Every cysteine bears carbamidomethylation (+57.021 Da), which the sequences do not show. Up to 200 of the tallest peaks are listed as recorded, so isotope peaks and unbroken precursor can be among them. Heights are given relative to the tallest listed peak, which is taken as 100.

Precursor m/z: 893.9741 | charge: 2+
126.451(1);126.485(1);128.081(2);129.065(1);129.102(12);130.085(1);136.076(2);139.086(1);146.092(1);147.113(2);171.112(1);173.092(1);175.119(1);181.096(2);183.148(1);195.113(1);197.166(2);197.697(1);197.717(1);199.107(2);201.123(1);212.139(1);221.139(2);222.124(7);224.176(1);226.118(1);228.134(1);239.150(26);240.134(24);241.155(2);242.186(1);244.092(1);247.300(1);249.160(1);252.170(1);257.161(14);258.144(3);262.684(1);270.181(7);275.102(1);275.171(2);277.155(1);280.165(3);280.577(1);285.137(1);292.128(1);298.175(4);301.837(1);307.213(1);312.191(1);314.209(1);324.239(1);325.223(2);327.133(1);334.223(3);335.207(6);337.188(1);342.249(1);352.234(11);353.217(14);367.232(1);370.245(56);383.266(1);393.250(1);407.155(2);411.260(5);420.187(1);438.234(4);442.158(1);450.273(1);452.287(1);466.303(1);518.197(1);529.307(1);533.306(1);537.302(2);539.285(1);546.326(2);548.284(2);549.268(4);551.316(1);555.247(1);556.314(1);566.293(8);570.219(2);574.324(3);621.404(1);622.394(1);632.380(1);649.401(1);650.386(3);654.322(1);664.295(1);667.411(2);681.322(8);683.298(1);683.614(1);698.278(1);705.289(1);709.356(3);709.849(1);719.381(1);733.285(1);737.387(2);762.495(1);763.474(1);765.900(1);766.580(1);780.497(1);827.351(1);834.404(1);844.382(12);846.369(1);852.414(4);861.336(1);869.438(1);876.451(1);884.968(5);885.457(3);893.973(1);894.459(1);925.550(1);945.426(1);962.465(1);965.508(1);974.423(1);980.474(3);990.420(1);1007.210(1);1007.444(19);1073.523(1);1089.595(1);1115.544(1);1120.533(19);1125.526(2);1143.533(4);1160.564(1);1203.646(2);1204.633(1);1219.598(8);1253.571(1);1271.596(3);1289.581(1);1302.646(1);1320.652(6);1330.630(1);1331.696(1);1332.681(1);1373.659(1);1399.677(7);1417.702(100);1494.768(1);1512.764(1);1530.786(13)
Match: QKIPTVLYYDQYQK
Assignment confidence: high
Mods: none; Elemental formula: C84H127N19O24; Calculated monoisotopic mass: 1785.9301 Da; Precursor mass error: +2.0 ppm; Matched intensity: 84%; Cleavages seen: 12 of 13; Measured neutral mass: 1785.934 Da
Peak annotations: 129.10 (y1-H2O) | 130.09 (y1-NH3) | 136.08 (imm(Y)) | 147.11 (y1) | 171.11 (PT-CO internal) | 181.10 (PT-H2O internal) | 199.11 (PT internal) | 201.12 (TV internal) | 239.15 (b2-H2O) | 240.13 (b2-NH3) | 242.19 (KI internal) | 244.09 (DQ internal) | 249.16 (LY-CO internal) | 257.16 (b2) | 258.14 (y2-NH3) | 275.17 (y2) | 277.16 (LY internal) | 280.17 (PTV-H2O internal) | 292.13 (QY internal) | 298.18 (PTV internal) | 312.19 (IPT internal) | 314.21 (TVL internal) | 327.13 (YY internal) | 342.25 (a3) | 352.23 (b3-H2O) | 353.22 (b3-NH3) | 370.25 (b3) | 407.16 (YDQ internal) | 411.26 (IPTV internal) | 420.19 (QYQ internal) | 438.23 (y3) | 442.16 (YYD internal) | 450.27 (b4-NH3) | 539.29 (VLYY internal) | 548.28 (y4-H2O) | 549.27 (y4-NH3) | 551.32 (b5-NH3) | 555.25 (LYYD internal) | 566.29 (y4) | 570.22 (YYDQ internal) | 574.32 (PTVLY internal) | 649.40 (b6-H2O) | 650.39 (b6-NH3) | 664.30 (y5-NH3) | 667.41 (b6) | 681.32 (y5) | 709.36 (y11 2+) | 737.39 (PTVLYY internal) | 762.50 (b7-H2O) | 763.47 (b7-NH3) | 765.90 (y12 2+) | 780.50 (b7) | 827.35 (y6-NH3) | 844.38 (y6) | 884.97 (prec-H2O 2+) | 885.46 (prec-NH3 2+) | 893.97 (prec 2+) | 925.55 (b8-H2O) | 990.42 (y7-NH3) | 1007.44 (y7) | 1089.60 (b9-NH3) | 1120.53 (y8) | 1203.65 (b10-H2O) | 1204.63 (b10-NH3) | 1219.60 (y9) | 1302.65 (y10-H2O) | 1320.65 (y10) | 1331.70 (b11-H2O) | 1332.68 (b11-NH3) | 1399.68 (y11-H2O) | 1417.70 (y11) | 1494.77 (b12-H2O) | 1512.76 (b12) | 1530.79 (y12)

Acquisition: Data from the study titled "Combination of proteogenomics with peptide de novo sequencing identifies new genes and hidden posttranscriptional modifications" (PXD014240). Sample from Sordaria macrospora. Sample details: strain: R19027 (wild type); genotype: wild type; genome: PRJNA391581; material: mycelium; time: 7 days; medium: BMM liquid medium; method: trypsin digestion, pH 8. Proteolytic enzyme: trypsin.